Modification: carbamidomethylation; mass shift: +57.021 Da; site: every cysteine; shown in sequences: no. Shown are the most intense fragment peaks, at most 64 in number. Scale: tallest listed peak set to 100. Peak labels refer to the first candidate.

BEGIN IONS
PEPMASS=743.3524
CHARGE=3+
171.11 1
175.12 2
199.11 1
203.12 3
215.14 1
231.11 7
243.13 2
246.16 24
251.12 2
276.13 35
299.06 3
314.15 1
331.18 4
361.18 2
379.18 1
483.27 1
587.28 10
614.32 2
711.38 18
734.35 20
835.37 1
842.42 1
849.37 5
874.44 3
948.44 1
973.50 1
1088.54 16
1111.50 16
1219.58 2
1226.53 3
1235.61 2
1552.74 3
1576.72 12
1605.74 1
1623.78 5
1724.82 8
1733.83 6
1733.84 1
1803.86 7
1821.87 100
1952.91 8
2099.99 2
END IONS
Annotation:
171.11 → PT-CO internal
175.12 → y1
199.11 → PT internal
246.16 → y2
276.13 → b3
361.18 → y3
483.27 → PTAGR internal
587.28 → y5
734.35 → y6
849.37 → y7
948.44 → y8
1111.50 → y9
1226.53 → y10
1552.74 → y13
1623.78 → y14
1724.82 → y15
1803.86 → y16-H2O
1821.87 → y16
1952.91 → y17
2099.99 → y18
First choice: GAFMPTAGRLN(deam)YVDFPEDAR
Probability correct: 0.98
Also possible: -
Calculated mass: 2227.0368 Da
Error: -0.6 ppm
Cleavages seen: 15 of 19
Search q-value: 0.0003
Protein: Methylcrotonoyl-CoA carboxylase subunit alpha, mitochondrial (mccc-1, O45430)

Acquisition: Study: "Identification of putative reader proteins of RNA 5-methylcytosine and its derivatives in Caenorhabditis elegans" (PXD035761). Taxon: Caenorhabditis elegans. Conditions of this sample: material: whole worm lysate, RNA bait pulldown; time: gravid adult; medium: NGM plates with E. coli HB101. Proteins were subjected to digestion with trypsin. Mass spectrometer used: Q Exactive. Multiply charged fragments may be listed at their singly charged m/z, since the data were charge-deconvoluted.